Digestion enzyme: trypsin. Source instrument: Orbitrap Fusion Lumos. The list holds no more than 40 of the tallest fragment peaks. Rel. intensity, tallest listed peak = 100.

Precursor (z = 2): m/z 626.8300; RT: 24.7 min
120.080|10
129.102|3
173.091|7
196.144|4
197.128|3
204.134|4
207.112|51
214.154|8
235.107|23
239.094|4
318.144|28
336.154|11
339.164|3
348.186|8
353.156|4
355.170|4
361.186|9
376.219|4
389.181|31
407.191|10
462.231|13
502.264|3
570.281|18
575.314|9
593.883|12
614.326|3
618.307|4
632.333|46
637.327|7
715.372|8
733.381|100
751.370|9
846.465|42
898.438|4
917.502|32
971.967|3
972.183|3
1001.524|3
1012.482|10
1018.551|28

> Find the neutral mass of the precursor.
The expression (m/z − 1.00728) × 2 evaluates to 1251.645 Da.

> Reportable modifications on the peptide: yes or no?
Modifications to report: none.

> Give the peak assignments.
imm F	120.080
y1-H2O+	129.102
internal-TA	173.091
y2+	204.134
a2+	207.112
b2+	235.107
b3-H2O+	318.144
b3+	336.154
y4+	348.186
b4-H2O+	389.181
b4+	407.191
y5+	462.231
b5-H2O+	502.264
y6+	575.314
y7-H2O+	614.326
y7+	632.333
y8-H2O+	715.372
y8+	733.381
y9+	846.465
y10+	917.502
y11-NH3+	1001.524
y11+	1018.551

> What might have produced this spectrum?
SFTAITGLNGSGK
Confidence: confident

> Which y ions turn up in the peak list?
y2, y4, y5, y6, y7, y8, y9, y10 and y11.

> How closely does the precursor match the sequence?
The calculated m/z comes out at 626.8302, for an error of -0.4 ppm.

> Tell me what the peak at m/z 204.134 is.
Ion y2+ is the peak at m/z 204.134: the last 2 residues (GK), charge 1+.

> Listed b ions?
b2, b3 and b4.